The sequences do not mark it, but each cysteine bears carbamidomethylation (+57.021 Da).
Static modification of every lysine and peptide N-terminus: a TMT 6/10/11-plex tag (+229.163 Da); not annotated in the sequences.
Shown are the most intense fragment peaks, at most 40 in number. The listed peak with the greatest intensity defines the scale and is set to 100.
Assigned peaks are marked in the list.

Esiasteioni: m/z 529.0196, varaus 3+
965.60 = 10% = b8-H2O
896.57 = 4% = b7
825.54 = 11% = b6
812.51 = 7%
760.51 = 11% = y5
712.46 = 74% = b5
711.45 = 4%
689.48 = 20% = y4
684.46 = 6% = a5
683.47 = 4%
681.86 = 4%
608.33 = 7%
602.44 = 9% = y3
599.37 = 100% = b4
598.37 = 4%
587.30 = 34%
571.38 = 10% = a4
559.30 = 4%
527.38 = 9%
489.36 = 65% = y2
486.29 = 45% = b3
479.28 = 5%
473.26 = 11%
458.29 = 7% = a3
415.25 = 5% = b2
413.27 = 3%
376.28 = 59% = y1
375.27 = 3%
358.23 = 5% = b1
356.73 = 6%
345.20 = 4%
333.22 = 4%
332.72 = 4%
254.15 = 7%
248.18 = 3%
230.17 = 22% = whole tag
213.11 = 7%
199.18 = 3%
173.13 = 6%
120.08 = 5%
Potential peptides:
* QGAIIIASLIK [99%]
Elemental formula: C68[13C]8H135N15[15N]2O18; Calculated monoisotopic mass: 1584.0380 Da; Intensity explained: 76%; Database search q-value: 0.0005; Species: Homo sapiens

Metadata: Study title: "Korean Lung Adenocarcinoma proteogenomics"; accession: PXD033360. Species: Homo sapiens. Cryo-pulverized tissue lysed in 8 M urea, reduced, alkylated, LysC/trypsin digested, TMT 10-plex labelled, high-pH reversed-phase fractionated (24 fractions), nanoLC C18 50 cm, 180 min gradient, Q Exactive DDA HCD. Experimental condition: material: lung tissue; clinical group: never-smoker lung adenocarcinoma without EGFR or ALK alteration; extract: tryptic peptides, high-pH reversed-phase fraction, global proteome; fraction: 7. Digestion protease: trypsin. Mass spectrometer Q Exactive, fragmentation HCD.